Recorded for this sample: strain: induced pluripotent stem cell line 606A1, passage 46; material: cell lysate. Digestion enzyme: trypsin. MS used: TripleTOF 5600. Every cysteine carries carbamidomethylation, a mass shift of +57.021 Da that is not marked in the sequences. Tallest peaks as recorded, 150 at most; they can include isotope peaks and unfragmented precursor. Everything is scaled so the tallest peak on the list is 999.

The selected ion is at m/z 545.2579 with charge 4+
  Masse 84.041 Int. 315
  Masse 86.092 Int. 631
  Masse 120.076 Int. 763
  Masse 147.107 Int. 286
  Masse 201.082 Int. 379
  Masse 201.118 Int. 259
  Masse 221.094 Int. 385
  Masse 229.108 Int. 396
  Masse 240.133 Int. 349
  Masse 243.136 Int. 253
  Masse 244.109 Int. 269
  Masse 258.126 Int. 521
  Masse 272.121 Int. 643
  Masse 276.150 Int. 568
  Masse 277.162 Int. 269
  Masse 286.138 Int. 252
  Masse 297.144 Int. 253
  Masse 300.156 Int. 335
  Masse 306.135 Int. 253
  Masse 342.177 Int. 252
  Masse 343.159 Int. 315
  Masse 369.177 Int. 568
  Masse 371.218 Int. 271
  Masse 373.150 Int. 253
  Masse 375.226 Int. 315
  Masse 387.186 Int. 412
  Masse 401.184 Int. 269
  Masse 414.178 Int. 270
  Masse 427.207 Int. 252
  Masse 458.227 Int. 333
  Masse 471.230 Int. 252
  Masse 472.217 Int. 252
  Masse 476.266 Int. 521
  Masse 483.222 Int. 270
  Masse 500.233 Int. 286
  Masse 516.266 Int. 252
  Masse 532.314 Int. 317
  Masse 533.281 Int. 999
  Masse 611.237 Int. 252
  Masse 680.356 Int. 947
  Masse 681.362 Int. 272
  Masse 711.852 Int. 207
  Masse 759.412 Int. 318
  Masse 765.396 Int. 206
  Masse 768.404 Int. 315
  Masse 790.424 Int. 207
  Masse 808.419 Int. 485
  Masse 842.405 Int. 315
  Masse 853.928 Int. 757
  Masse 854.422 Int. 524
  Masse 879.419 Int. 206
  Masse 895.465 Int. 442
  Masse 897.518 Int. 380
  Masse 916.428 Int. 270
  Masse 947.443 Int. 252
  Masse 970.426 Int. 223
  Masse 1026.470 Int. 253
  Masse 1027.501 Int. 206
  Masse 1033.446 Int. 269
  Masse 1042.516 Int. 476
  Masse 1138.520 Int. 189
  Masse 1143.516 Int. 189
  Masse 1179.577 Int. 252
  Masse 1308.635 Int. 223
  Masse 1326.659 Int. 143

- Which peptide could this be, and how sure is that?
  GDVAEGDLIEHFSQFGTVEK
Reliability: near certain, 99%
Also possible: nothing close

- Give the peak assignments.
  272.121 → b3
276.150 → y2
286.138 → int. DVA
300.156 → int. VAE
343.159 → b4
375.226 → y3
387.186 → int. GTVE
414.178 → int. EHF
476.266 → y4
516.266 → y5-NH3
533.281 → y5
680.356 → y6
681.362 → y6 M+1
790.424 → y7-H2O
808.419 → y7
853.928 → y15++
854.422 → y15++ M+1
895.465 → y8
1042.516 → y9
1179.577 → y10
1308.635 → y11

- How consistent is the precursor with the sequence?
  -11.5 ppm, based on a calculated m/z of 545.2642.